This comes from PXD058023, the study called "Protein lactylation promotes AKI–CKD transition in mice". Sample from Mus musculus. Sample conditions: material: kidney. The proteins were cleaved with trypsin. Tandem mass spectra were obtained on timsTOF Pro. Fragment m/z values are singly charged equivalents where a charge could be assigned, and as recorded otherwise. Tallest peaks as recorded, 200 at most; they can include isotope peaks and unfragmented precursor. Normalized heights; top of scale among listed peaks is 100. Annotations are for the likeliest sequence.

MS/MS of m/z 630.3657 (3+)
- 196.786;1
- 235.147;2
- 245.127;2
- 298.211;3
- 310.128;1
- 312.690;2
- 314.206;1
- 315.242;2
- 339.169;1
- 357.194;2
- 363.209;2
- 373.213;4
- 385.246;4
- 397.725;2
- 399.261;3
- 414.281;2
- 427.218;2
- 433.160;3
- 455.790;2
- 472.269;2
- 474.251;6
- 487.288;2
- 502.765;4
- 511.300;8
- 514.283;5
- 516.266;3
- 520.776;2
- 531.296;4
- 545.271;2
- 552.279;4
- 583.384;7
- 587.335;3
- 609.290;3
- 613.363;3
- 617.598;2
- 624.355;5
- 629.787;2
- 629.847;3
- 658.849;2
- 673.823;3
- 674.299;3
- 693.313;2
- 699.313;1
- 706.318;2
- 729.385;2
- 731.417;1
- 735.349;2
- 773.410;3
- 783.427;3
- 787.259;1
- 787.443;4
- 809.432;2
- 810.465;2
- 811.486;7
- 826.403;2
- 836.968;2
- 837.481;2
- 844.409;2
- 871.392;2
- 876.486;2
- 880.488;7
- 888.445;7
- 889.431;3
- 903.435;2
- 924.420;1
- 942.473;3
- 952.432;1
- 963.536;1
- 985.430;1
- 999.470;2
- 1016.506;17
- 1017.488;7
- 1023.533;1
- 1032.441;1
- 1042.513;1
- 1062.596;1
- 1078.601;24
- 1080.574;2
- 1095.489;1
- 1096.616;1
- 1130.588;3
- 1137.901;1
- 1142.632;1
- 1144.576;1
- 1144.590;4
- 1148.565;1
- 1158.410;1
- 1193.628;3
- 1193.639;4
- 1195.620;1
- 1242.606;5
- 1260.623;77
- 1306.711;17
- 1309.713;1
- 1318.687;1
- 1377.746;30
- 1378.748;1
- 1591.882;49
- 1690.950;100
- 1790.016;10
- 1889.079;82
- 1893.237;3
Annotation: 511.300 y(5), 1078.601 y(11), 1193.628 y(12) +D, 1306.711 y(13) +L, 1377.746 y(14) +A, 1591.882 y(15) +K[hydroxyisobutyryl], 1690.950 y(16) +V, 1790.016 y(17) +V, 298.211 b(3) +VVV, 583.384 b(5) +K[hydroxyisobutyryl]A, 811.486 b(7) +LD, 963.536 y(10)-H2O, 531.296 y(11)-NH3^2, 787.443 y(15)-H2O^2, 836.968 y(16)-H2O^2, 624.355 p-H2O^3, 1889.079 p, 314.206 VK[hydroxyisobutyryl] internal, 385.246 VK[hydroxyisobutyryl]A internal, 399.261 K[hydroxyisobutyryl]AL internal, 427.218 LDPT internal, 514.283 K[hydroxyisobutyryl]ALD internal, 1378.748 y(14) isotope
Top hit: VVVK[hydroxyisobutyryl]ALDPTAGQLHGLGK (good)
Chemical formula: C85H145N23O25; Theoretical neutral mass: 1888.0782 Da; Backbone bonds with an ion: 8 of 17; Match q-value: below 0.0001; Protein match: Nuclear pore membrane glycoprotein 210 (Nup210, Q9QY81); Precursor neutral mass: 1888.075 Da; Order not fixed by the main ion series: P8-L13, H14-K18